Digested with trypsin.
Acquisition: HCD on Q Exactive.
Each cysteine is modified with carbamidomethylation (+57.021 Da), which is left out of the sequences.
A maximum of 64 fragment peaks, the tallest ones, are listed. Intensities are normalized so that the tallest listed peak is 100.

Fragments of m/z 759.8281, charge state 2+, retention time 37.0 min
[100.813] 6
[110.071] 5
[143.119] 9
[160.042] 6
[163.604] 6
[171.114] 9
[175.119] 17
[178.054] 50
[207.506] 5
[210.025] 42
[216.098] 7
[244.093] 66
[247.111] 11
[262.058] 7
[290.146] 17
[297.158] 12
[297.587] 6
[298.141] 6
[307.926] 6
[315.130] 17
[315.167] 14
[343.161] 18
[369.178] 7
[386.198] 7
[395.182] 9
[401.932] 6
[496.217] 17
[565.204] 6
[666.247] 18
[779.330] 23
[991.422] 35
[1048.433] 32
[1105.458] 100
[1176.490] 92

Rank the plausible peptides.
{"GDAVAGGPDLTCDDR": "99%"}

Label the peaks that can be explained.
143.12 int(AV-CO), 171.11 int(AV), 175.12 y1, 216.10 a3, 244.09 b3, 290.15 y2, 315.17 a4, 343.16 b4, 496.22 y8^2, 565.20 y4, 666.25 y5, 779.33 y6, 991.42 y8, 1048.43 y9, 1105.46 y10, 1176.49 y11